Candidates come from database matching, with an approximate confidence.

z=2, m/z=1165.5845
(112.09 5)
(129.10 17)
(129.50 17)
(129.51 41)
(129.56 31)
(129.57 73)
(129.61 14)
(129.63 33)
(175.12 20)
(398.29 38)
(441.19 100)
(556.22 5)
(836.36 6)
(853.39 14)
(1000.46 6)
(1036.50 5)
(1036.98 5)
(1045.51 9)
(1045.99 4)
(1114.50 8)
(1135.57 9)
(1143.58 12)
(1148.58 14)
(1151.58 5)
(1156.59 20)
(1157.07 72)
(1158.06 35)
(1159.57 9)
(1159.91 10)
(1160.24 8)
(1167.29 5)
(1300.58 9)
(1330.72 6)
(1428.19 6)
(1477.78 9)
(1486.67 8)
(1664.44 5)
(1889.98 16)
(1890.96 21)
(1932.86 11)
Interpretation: IKRPSYVWWNFPVTDYCR
Confidence: 99%
Modified residues: none
Molecular formula: C111H156N28O26S
Protein: Hyalurononglucosaminidase (Amuc_0052, B2ULA9)
Residues: 329-346
Taxon: Akkermansia muciniphila
Precursor neutral mass: 2329.154 Da
Order taken from the database: I1-R3, P4-V7, P12-T14, Y16-C17
Labelled peaks: 112.09 Imm-R-NH3, 175.12 y(1)+, 398.29 b(3)+, 441.19 y(3)+, 556.22 y(4)+, 836.36 y(7)-NH3+, 853.39 y(7)+, 1000.46 y(8)+, 1114.50 y(9)+, 1156.59 parent-H2O++, 1157.07 parent-NH3++, 1300.58 y(10)+, 1330.72 b(10)+, 1477.78 b(11)+, 1486.67 y(11)+, 1889.98 b(15)+, 1932.86 y(15)+

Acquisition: Sample organism: Akkermansia muciniphila ATCC BAA-835. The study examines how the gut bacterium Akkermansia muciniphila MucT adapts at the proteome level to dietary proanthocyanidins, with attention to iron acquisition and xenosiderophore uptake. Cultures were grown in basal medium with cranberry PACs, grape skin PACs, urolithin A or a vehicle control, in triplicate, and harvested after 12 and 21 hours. The sample: strain: MucT (ATCC BAA-835); material: cells; medium: basal medium; treatment: vehicle control; time: 12 h. Proteins were cut into peptides with trypsin. Mass spectrometer: Orbitrap Exploris 480. Fragmentation method: HCD.